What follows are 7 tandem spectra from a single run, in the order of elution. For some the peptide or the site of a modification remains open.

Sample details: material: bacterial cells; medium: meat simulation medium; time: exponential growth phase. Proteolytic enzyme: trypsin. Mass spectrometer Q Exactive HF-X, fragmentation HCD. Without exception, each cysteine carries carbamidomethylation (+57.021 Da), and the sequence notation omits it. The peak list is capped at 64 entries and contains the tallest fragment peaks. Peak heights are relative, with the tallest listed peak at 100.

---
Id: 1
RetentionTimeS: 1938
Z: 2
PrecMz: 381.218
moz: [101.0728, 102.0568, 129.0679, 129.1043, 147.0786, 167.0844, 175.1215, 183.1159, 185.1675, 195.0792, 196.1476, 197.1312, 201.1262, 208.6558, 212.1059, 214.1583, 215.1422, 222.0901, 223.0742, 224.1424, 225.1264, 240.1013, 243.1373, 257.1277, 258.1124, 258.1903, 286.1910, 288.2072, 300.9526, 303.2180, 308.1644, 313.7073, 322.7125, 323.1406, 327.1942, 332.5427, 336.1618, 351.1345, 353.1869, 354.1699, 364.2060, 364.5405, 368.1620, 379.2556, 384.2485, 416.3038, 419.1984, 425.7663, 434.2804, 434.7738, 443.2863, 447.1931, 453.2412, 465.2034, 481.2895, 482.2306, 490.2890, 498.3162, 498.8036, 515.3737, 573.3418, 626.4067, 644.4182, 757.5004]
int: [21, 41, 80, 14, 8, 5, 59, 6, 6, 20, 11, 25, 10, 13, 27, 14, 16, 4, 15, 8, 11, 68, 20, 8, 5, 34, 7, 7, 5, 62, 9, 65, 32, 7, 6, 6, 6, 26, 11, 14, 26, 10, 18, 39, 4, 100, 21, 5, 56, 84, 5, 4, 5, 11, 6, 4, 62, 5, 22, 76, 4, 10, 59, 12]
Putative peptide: TSVADLR
Estimated confidence: 0.90
Mods: none
Molecular formula: C31H56N10O12
Bond coverage: 3 of 6
Peak annotations:
- y1, 175.1215
- y2, 288.2072
- y5, 573.3418

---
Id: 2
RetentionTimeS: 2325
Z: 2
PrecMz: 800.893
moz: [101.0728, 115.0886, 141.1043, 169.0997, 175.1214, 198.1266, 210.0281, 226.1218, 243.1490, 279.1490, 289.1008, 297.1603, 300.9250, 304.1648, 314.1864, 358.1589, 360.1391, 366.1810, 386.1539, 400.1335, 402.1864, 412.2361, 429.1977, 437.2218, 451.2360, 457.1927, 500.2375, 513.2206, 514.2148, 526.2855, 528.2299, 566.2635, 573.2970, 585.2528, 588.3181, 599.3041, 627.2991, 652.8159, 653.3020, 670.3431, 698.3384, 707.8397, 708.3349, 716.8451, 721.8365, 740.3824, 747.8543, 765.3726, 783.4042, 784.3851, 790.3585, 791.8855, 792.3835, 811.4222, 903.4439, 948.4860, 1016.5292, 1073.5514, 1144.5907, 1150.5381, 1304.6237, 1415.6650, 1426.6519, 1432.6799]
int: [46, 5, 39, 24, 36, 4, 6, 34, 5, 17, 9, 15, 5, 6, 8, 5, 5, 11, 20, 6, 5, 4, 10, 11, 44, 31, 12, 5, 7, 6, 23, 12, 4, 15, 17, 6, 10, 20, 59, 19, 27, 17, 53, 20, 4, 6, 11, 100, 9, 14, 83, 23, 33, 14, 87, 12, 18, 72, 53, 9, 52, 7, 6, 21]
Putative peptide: APQCAGIIHSDFER
Estimated confidence: 0.99
Mods: only the fixed ones
Molecular formula: C68H105N21O22S
Bond coverage: 13 of 13
Peak annotations:
- Imm-Q, 101.0728
- a2, 141.1043
- b2, 169.0997
- y1, 175.1214
- int(PQ-CO), 198.1266
- int(PQ), 226.1218
- b3-H2O, 279.1490
- int(QC), 289.1008
- b3, 297.1603
- y2, 304.1648
- int(QCA), 360.1391
- int(PQC), 386.1539
- int(CAGI), 402.1864
- a4, 429.1977
- y3, 451.2360
- b4, 457.1927
- a5, 500.2375
- int(PQCAG), 514.2148
- b5, 528.2299
- y4, 566.2635
- b6, 585.2528
- int(PQCAGI), 627.2991
- y11^2, 652.8159
- y5, 653.3020
- a7, 670.3431
- b7, 698.3384
- y12-H2O^2, 707.8397
- y12-NH3^2, 708.3349
- y12^2, 716.8451
- y13^2, 765.3726
- y6, 790.3585
- parent-H2O^2, 791.8855
- parent-NH3^2, 792.3835
- b8, 811.4222
- y7, 903.4439
- b9, 948.4860
- y8, 1016.5292
- y9, 1073.5514
- y10, 1144.5907
- b11, 1150.5381
- y11, 1304.6237
- y12-NH3, 1415.6650
- b13, 1426.6519
- y12, 1432.6799

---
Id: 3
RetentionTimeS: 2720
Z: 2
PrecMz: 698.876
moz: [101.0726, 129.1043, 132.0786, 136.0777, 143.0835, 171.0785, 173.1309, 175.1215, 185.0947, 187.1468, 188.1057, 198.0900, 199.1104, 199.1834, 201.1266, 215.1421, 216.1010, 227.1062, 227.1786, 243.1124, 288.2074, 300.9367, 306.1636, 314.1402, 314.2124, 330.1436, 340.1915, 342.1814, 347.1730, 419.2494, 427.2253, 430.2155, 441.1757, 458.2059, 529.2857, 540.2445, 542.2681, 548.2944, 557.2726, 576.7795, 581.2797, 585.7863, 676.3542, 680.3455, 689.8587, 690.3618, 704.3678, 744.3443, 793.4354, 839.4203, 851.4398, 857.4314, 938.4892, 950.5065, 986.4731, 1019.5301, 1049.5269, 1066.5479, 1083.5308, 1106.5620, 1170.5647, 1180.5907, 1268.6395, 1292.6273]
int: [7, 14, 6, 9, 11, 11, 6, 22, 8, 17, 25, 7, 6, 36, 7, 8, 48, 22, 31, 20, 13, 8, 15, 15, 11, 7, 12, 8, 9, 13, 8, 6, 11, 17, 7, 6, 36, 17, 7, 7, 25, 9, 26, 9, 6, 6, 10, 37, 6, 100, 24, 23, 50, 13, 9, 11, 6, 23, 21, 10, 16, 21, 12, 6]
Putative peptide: KGNFVFSEAELR
Estimated confidence: 0.90
Other possibilities: LLSPELYGTM(ox)TR - 0.05
The fragments do not clearly separate these candidates.
Mods: none
Molecular formula: C63H97N17O19
Bond coverage: 6 of 11
Peak annotations, taking the likeliest candidate:
- y1, 175.1215
- y2, 288.2074
- b4-NH3, 430.2155
- b5-NH3, 529.2857
- b6-NH3, 676.3542
- parent-NH3^2, 690.3618
- y6, 704.3678
- y7, 851.4398
- y8, 950.5065
- y11, 1268.6395
Probably mixed in: NTNQVYQEIMR [z=2] - b2 216.1010, y2 306.1636, b3 330.1436, y3 419.2494, b4 458.2059, y4 548.2944, b5 557.2726, y6 839.4203, y7 938.4892, y8 1066.5479, y9 1180.5907

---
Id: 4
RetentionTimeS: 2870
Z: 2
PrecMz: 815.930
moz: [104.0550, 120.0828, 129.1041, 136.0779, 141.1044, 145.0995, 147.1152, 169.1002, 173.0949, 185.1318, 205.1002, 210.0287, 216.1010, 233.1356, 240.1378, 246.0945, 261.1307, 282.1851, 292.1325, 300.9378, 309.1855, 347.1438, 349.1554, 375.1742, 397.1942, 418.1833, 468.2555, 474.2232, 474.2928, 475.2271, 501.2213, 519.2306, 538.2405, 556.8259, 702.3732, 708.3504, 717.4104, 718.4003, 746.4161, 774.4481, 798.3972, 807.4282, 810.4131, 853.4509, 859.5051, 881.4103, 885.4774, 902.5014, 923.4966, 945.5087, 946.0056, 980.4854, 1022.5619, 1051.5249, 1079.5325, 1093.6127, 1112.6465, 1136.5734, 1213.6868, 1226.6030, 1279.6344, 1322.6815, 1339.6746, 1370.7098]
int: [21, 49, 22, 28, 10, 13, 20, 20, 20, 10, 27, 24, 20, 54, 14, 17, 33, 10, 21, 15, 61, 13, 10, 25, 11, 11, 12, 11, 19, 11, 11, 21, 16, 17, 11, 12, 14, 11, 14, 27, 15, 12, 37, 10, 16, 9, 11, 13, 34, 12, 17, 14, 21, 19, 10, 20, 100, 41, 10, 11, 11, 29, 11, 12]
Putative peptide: M(ox)INYAVIGTSM(ox)ITGK
Estimated confidence: 0.90
Mods: oxidation on M1 and oxidation on M11
Molecular formula: C70H119N17O23S2
Bond coverage: 7 of 14
Peak annotations:
- Imm-M, 104.0550
- y1-H2O, 129.1041
- Imm-Y, 136.0779
- y1, 147.1152
- a2, 233.1356
- b2, 261.1307
- int(NYA), 349.1554
- b3, 375.1742
- y8-NH3^2, 397.1942
- b4, 538.2405
- b6, 708.3504
- y8-CH4SO, 746.4161
- y8, 810.4131
- y9-CH4SO, 859.5051
- y9, 923.4966
- y10, 1022.5619
- y11, 1093.6127
- y13, 1370.7098
Probably mixed in: TAMNTPIQGSAADIIK [z=2] - b2 173.0949, b4 418.1833, b5 519.2306, y8 774.4481, y9 902.5014, y11 1112.6465, y12 1213.6868

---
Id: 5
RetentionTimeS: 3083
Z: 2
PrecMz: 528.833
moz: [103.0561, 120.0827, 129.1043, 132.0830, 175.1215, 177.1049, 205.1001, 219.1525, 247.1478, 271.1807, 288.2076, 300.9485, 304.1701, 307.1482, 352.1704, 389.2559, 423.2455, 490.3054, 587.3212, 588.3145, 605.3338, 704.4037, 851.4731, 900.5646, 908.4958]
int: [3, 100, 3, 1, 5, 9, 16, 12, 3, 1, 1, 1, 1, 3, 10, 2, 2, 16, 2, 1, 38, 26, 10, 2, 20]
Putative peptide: GVGSQILALAK
Estimated confidence: 0.60
Peak annotations:
- a2, 129.1043
- y9, 900.5646

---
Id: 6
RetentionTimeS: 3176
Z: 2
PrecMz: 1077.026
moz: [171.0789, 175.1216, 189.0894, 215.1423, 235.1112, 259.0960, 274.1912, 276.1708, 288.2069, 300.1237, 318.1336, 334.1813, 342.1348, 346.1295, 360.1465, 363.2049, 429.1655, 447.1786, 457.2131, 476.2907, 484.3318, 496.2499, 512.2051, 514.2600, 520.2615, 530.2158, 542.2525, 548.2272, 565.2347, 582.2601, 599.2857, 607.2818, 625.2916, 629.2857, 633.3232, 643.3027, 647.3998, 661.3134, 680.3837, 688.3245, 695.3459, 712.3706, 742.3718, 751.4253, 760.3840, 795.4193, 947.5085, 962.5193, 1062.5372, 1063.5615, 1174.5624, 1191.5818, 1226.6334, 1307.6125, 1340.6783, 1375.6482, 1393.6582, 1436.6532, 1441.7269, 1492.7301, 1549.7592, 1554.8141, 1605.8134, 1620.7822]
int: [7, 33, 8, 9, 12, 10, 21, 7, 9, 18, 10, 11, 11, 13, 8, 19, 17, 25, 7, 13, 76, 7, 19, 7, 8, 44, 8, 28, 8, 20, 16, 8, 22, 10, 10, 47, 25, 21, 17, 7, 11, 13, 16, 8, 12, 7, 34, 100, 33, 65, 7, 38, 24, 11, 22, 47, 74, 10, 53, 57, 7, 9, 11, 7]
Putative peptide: YAVAQALENNESETIMDVR
Estimated confidence: 0.90
Mods: none
Molecular formula: C90H145N25O34S
Bond coverage: 8 of 18
Peak annotations:
- y1, 175.1216
- b2, 235.1112
- y2, 274.1912
- b3, 334.1813
- y4, 520.2615
- y11, 1307.6125
- y12, 1436.6532
- y14, 1620.7822
Probably mixed in: AAIDNNITNYTPNAGFLSTR [z=2] - y2 276.1708, y3 363.2049, y4 476.2907, b6 599.2857, y6 680.3837, b7 712.3706, y7 751.4253, y9 962.5193, b11 1191.5818, y11 1226.6334, y12 1340.6783, y13 1441.7269, y14 1554.8141

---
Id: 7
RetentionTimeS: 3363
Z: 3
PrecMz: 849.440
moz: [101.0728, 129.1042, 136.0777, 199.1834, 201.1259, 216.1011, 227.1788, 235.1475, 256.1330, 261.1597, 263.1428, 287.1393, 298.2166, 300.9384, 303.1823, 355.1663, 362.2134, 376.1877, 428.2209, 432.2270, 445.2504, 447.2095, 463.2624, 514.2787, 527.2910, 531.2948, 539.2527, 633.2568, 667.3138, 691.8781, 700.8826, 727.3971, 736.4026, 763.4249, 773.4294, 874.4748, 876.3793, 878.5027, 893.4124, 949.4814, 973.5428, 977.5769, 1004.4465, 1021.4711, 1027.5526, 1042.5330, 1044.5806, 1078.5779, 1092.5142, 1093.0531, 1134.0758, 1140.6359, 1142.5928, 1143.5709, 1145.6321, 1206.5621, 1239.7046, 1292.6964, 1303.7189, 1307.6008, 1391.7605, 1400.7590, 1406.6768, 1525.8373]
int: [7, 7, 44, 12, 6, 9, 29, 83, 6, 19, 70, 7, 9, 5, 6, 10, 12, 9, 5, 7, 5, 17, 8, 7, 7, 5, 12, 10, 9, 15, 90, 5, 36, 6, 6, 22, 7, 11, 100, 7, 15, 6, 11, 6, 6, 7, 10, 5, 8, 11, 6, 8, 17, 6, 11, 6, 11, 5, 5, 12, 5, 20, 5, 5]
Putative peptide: YVVTWALGHLVTNAQPEQYDNK
Estimated confidence: 0.99
Mods: none
Molecular formula: C116H172N30O35
Bond coverage: 15 of 21
Peak annotations:
- Imm-Q, 101.0728
- y1-H2O, 129.1042
- Imm-Y, 136.0777
- int(VT), 201.1259
- int(TN), 216.1011
- a2, 235.1475
- y2, 261.1597
- b2, 263.1428
- int(TNA), 287.1393
- int(QPE), 355.1663
- b3, 362.2134
- y3, 376.1877
- b4-H2O, 445.2504
- y7^2, 447.2095
- b4, 463.2624
- b9^2, 514.2787
- y4, 539.2527
- int(PEQYD), 633.2568
- y5, 667.3138
- b14^2, 763.4249
- y7-NH3, 876.3793
- y7, 893.4124
- y17^2, 949.4814
- y8-NH3, 1004.4465
- y8, 1021.4711
- b9, 1027.5526
- y18^2, 1042.5330
- y9, 1092.5142
- y19^2, 1093.0531
- y20-NH3^2, 1134.0758
- b10, 1140.6359
- y20^2, 1142.5928
- b20^2, 1143.5709
- y10, 1206.5621
- b11, 1239.7046
- y11, 1307.6008
- y12, 1406.6768
- b14, 1525.8373
Probably mixed in: LLAPGTTAVTELVEQR [z=2] - b2 227.1788, b3 298.2166, y2 303.1823, y3 432.2270, y4 531.2948, y6 773.4294, y7 874.4748, y8 973.5428, y9 1044.5806, y10 1145.6321, y13 1400.7590